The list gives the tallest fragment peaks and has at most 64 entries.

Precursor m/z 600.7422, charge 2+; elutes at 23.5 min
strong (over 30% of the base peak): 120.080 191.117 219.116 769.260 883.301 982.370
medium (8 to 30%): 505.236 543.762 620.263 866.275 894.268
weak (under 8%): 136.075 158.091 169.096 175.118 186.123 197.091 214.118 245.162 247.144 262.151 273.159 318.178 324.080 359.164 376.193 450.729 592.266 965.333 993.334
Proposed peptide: AFVNC[Methylthio]DENSR
Match probability: 99%
Calculated monoisotopic mass: 1199.4699 Da
Precursor error: -0.1 ppm
Matched intensity: 76%
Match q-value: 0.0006
Source protein: Polymeric immunoglobulin receptor (PIGR, P01833)
Location: 516-525
Organism: Homo sapiens
Observed mass: 1199.470 Da
Residues whose order the peaks leave open: A1-F2
Labelled peaks:
* 883.301 = y7
* 191.117 = a2
* 982.370 = y8
* 769.260 = y6
* 120.080 = immonium F
* 505.236 = y4
* 866.275 = y7-NH3
* 620.263 = y5
* 214.118 = int. VN
* 376.193 = y3
* 175.118 = y1
* 318.178 = b3
* 262.151 = y2
* 247.144 = int. FV
* 186.123 = int. VN-CO
* 359.164 = y3-NH3
* 158.091 = y1-NH3

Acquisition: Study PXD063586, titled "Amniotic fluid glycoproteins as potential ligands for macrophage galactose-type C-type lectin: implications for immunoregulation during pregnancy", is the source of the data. The sample material stems from Homo sapiens. The study tests whether human amniotic fluid glycoproteins bind the macrophage galactose-type C-type lectin (MGL, CLEC10A), a possible immunoregulatory route during pregnancy. Amniotic fluid proteins were isolated by MGL pull-down and by the GalNAc-binding lectins WFL and VVL, and identified by LC-MS/MS. MGL-isolated proteins were also separated by gel into fractions. The sample: material: amniotic fluid. Cleaved with trypsin. The instrument was Orbitrap Exploris 480.